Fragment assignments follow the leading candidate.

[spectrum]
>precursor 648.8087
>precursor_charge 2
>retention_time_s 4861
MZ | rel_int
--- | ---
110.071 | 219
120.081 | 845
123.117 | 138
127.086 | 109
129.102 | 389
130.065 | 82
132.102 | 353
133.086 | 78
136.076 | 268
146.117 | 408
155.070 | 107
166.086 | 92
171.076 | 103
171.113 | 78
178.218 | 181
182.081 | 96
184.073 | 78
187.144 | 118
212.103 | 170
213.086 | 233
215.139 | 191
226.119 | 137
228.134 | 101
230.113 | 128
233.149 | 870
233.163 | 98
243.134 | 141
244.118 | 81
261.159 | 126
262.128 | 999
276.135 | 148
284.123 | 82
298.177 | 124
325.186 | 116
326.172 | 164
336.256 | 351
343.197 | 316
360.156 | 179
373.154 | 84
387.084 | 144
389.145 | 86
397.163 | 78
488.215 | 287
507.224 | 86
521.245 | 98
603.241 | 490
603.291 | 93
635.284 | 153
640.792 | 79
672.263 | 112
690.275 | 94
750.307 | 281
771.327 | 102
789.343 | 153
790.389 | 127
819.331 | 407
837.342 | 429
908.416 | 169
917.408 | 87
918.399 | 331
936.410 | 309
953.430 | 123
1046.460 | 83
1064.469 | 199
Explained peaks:
  132.10 y1+
  233.15 y2+
  790.39 y7+
  360.16 b3+
  507.22 b4+
  635.28 b5+
  750.31 b6+
  837.34 b7+
  936.41 b8+
  1064.47 b9+
  215.14 y2-H2O+
  343.20 y3-H2O+
  819.33 b7-H2O+
  918.40 b8-H2O+
  1046.46 b9-H2O+
  908.42 a8+
  488.22 int(PDFQ)
  603.24 int(PDFQD)
  690.28 int(PDFQDS)
  120.08 imm F
Top candidate: FPDFQDSVQTL - almost certain
Elemental formula: C59H85N13O20
Mass error: -0.4 ppm
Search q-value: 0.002
Protein match: NGFI-A-binding protein 1 (NAB1, Q13506)
Location: 338-348
Order taken from the database: F1-D3

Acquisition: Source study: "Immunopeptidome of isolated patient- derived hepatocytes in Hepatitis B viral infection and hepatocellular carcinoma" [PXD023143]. The biological material was derived from Homo sapiens. Sample details: extract: HLA-I bound peptides (immunoprecipitation). Enzyme: none (no digestion step). Setup: Orbitrap Fusion Lumos, HCD.